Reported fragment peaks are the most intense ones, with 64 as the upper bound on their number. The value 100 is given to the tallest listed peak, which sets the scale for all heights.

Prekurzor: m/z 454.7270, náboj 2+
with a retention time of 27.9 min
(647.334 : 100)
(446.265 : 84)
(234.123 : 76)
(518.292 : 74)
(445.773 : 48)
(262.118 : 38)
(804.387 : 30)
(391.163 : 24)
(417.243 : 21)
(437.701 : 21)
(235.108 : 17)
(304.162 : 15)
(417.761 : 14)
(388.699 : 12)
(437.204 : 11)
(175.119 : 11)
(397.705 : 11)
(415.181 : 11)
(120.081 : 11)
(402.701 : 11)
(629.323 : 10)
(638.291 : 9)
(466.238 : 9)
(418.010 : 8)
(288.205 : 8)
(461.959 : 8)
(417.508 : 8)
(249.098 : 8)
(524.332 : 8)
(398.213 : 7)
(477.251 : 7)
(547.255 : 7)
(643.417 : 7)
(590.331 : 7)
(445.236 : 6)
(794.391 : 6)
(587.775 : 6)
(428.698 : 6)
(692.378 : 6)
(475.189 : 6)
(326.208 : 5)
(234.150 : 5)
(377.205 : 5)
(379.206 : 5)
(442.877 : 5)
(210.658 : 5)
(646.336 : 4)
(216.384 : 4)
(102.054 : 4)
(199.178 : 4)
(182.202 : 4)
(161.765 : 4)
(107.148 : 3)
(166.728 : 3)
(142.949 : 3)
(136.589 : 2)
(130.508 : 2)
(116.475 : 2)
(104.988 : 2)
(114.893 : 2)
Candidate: NFETLER
Confidence in the match: near certain
Other contenders: none found
Modifications: none
Formula: C39H61N11O14
Monoisotopic mass: 907.4399 Da
Precursor mass error: -0.5 ppm
Explained intensity: 49%
Backbone bonds with an ion: 6 of 6
Residues whose order the peaks leave open: none
Fragment assignments: 175.12 y1 | 304.16 y2 | 417.24 y3 | 518.29 y4 | 647.33 y5 | 794.39 y6 | 397.71 y6^2+ | 262.12 b2 | 391.16 b3 | 629.32 y5-18 | 388.70 y6-18^2+ | 475.19 b4-17 | 234.12 a2 | 102.05 E immonium | 120.08 F immonium

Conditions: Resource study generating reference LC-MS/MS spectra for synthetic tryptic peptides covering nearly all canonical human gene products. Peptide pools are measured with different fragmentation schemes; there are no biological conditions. Experimental condition: run type: standard. Fragmentation method: HCD. The sample consists of synthetic peptides.